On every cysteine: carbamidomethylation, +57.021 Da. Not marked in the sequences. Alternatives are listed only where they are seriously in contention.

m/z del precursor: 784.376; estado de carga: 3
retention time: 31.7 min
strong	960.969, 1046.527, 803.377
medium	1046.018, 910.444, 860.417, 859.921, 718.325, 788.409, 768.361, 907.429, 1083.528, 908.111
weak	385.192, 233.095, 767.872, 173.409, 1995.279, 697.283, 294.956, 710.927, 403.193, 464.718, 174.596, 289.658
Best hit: EMGITTIAVYSDADRDAMHVR 0.90
Modifications: none
Chemical formula: C98H159N29O34S2
Monoisotopic mass: 2350.1046 Da
Bonds covered: 6 of 20
Protein's organism: Ferrimicrobium acidiphilum
Measured neutral mass: 2350.106 Da
Order not shown by the fragments: E1-M2, G3-I4, A8-V9, Y10-R21
Fragment ions: 718.325: y12²⁺; 803.377: y14²⁺ +AV; 859.921: y15²⁺ +I; 910.444: y16²⁺ +T; 960.969: y17²⁺ +T; 1046.018: y19²⁺ +GI; 233.095: a2; 860.417: y15²⁺ iso1; 1046.527: y19²⁺ iso1

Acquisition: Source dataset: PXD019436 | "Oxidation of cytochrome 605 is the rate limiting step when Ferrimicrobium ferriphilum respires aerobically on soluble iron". The sample under study is from Ferrimicrobium acidiphilum DSM 19497. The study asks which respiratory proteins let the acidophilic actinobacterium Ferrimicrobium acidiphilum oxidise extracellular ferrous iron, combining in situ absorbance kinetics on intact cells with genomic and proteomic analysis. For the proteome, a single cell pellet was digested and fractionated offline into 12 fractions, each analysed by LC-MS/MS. Proteins were cut into peptides with trypsin. Instrument and fragmentation method: Orbitrap Fusion, HCD.